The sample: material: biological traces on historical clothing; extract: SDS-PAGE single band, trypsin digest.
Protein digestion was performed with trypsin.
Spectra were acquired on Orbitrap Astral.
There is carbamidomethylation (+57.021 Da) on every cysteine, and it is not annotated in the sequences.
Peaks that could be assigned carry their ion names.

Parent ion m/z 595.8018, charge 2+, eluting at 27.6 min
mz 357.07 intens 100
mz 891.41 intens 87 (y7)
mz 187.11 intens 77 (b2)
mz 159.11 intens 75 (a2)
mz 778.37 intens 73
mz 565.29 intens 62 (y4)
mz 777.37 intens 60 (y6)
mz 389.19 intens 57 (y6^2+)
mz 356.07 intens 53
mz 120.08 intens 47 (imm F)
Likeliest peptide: SVINPDGFWR (0.90)
Calculated mass: 1189.5880 Da | Bonds covered: 4 of 9 | Precursor neutral mass: 1189.589 Da